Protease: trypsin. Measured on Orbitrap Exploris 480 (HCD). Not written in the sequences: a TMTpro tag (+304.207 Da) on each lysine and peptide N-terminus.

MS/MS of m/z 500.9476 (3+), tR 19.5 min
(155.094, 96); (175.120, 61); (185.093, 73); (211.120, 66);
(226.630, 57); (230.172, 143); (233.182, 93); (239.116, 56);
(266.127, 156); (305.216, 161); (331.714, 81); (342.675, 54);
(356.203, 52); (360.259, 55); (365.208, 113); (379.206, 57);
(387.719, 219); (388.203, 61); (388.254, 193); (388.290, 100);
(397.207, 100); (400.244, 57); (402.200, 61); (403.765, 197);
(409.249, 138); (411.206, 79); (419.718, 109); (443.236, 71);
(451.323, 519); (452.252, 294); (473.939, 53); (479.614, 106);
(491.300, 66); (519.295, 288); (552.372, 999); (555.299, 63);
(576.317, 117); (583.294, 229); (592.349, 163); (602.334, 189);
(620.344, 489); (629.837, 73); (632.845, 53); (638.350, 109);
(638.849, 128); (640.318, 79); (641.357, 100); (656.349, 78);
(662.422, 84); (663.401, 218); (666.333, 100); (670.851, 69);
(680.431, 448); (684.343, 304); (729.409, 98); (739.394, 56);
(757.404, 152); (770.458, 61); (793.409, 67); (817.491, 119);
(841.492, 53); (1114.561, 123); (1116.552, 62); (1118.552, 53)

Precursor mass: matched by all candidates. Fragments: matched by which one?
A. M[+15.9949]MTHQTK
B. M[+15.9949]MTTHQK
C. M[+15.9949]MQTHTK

Which one? A, M[+15.9949]MTHQTK. Matched b and y ions per candidate: 9 for A, 6 for B and 4 for C.

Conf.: 99%
Fragment annotation:
451.323	y1
552.372	y2
680.431	y3
817.491	y4
409.249	y4^2
452.252	b1
583.294	b2
684.343	b3
411.206	b4^2
662.422	y3-18
663.401	y3-17
331.714	y3-18^2
400.244	y4-18^2
519.295	b2-64
620.344	b3-64
666.333	b3-18
757.404	b4-64
402.200	b4-18^2
555.299	a2
656.349	a3
479.614	precursor-64^3
211.120	internal-TH-28
239.116	internal-TH
266.127	internal-HQ
305.216	whole tag